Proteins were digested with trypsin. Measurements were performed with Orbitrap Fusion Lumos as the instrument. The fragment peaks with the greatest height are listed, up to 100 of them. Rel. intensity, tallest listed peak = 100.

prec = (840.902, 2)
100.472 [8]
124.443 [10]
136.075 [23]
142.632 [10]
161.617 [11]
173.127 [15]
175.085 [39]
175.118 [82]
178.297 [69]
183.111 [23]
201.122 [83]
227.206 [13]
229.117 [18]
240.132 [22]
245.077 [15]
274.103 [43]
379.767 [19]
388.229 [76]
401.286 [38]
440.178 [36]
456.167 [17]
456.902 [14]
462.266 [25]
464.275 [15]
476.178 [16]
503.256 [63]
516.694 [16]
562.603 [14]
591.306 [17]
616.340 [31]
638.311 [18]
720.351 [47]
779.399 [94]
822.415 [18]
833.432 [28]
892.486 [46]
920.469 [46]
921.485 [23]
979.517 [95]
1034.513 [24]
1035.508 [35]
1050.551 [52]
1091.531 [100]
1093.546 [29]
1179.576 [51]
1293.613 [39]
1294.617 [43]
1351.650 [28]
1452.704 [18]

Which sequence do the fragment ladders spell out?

A neutral mass of 1679.789 Da follows from the precursor at m/z 840.902 with charge 2+.

y ladder (C-terminus first), start = water + proton (19.018):
y1 175.118: +156.100 = R
y3 388.229: +213.111 = a gap (could be G + R, or N + V, in either order)
y4 503.256: +115.027 = possibly D
y5 616.340: +113.084 = L/I
y6 779.399: +163.059 = Y
y7 892.486: +113.087 = L/I
y8 979.517: +87.031 = S
y9 1050.551: +71.034 = A
y11 1294.617: +244.066 = a gap (could be D + E, in either order)
y12 1351.650: +57.033 = G
y13 1452.704: +101.054 = T
Delta (MH+ - last y): 228.09 = a gap (could be D + L/I, or E + V, or M + P, or N + N, in either order)

Partial sequence: [gap 228.09]TG[gap 244.066]ASLYL[gap 115.027][gap 213.111]R. Leu and Ile weigh the same, so both are written L.

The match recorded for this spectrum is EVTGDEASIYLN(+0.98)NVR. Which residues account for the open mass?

228.09: EV, 228.111 by calculation
244.066: DE, 244.070 by calculation
115.027: N(+0.98), 115.027 by calculation
213.111: NV, 213.111 by calculation
Peptide mass: 1679.800 Da (calculated).

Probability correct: 0.98
Matched peaks:
imm(Y): 136.075
y1: 175.118
a2: 201.122
b2: 229.117
internal-DE: 245.077
internal-TGD: 274.103
y3: 388.229
y4: 503.256
y5: 616.340
y6: 779.399
y7: 892.486
y8: 979.517
y9: 1050.551
y11: 1294.617
y12: 1351.650
y13: 1452.704